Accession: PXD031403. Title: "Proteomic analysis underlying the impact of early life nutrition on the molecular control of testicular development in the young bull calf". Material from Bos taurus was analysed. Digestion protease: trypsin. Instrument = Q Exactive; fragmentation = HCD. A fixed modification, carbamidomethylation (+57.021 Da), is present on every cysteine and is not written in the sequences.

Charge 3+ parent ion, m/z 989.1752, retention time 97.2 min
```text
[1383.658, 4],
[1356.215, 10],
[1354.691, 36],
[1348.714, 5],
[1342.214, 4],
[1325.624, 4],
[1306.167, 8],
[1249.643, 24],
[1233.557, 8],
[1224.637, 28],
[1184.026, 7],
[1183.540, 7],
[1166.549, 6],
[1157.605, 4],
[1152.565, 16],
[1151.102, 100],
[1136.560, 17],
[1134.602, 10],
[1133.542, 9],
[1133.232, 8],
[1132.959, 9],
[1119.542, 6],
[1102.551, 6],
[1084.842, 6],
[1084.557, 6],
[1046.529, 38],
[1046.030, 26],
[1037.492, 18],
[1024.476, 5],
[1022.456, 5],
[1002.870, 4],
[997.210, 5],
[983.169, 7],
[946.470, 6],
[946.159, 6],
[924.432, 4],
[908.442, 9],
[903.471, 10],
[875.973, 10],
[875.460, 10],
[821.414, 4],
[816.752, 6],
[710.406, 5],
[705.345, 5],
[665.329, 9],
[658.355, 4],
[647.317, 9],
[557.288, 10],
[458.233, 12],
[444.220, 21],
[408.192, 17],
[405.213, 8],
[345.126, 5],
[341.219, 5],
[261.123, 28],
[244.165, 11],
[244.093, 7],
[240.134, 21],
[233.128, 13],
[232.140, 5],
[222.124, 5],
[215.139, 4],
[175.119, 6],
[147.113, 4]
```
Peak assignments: 175.119 [y1 +R]; 1046.030 [y17²⁺]; 1151.102 [y19²⁺ +PI]; 1224.637 [y20²⁺ +F]; 1306.167 [y21²⁺ +Y]; 1354.691 [y22²⁺ +P]; 946.159 [y23³⁺ +K]; 665.329 [b5]; 875.460 [b7 +PI]; 240.134 [b2-H2O]; 647.317 [b5-H2O]; 983.169 [precursor-H2O³⁺]; 408.192 [internal PYF]; 1046.529 [y17²⁺+i]
Leading candidate: EKPYFPIPEDYTFIQNVPLEDRVR (0.90)
Mods: none
Precursor mass error: +0.5 ppm
Bond coverage: 7 of 23
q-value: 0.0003
Protein: Heterogeneous nuclear ribonucleoprotein U (HNRNPU, A2VDN7)
Location: 463-486
Species: Bos taurus
Precursor neutral mass: 2964.504 Da
Order not fixed by the main ion series: P6-I7, P8-V23